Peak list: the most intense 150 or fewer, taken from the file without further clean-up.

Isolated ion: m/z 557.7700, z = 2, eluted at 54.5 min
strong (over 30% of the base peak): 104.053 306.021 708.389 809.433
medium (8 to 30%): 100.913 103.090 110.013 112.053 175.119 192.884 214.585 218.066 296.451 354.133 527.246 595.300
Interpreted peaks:
175.119 → y1
595.300 → y4
708.389 → y5
809.433 → y6
104.053 → immonium M
Assignment: SSMTLC[Carbamidomethyl]LFR
Conf.: fairly confident, 85%
Molecular formula: C47H79N13O14S2; Calculated monoisotopic mass: 1113.5311 Da; Matched intensity: 37%; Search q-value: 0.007; Measured neutral mass: 1113.525 Da; Order not shown by the fragments: S1-M3, C6-F8

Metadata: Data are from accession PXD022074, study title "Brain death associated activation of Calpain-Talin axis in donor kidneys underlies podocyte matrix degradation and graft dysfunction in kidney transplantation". Species of origin: Homo sapiens. The sample: run type: fraction series; material: kidney cortex biopsy, pooled; fraction: gel slice 05. The digesting enzyme was trypsin. Mass spectrometer: Q Exactive HF.